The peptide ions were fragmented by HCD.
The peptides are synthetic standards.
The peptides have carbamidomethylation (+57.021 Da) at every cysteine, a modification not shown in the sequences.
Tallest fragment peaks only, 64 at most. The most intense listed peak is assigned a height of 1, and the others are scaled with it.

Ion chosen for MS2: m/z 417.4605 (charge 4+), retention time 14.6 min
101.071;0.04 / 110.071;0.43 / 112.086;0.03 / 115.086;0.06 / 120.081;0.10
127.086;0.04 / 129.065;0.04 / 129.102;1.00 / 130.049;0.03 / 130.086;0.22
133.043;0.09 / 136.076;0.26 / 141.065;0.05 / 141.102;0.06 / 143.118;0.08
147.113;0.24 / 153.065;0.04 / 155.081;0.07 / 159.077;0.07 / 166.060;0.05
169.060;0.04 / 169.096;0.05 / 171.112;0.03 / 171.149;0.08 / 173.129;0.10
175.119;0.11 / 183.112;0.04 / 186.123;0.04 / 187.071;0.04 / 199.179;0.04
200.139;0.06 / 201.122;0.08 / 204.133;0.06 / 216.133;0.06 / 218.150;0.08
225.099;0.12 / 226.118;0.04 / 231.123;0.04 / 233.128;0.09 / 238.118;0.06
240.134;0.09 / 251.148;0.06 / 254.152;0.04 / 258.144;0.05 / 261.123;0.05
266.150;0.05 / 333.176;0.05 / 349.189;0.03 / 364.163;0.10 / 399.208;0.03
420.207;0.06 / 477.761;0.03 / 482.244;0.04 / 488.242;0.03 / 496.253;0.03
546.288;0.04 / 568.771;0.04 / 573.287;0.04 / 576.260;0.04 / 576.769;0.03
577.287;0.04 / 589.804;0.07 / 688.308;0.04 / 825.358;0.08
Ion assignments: imm(H) = 110.071; y1-H2O = 129.102; y1-NH3 = 130.086; y1 = 147.113; a2 = 159.077; b2-H2O = 169.060; b2 = 187.071; y2-H2O = 200.139; y2-NH3 = 201.122; y2 = 218.150; y3 = 349.189; y5 = 573.287; y10-H2O++ = 576.260; y6 = 688.308; y7 = 825.358
Putative IDs:
#1 EGIVVESKHDSHMAK [firm]
Modifications: none | Formula: C70H115N21O24S | Mass error: -0.9 ppm | Cleavages seen: 7 of 14 | Order not fixed by the main ion series: E1-G2, I3-K8, S11-H12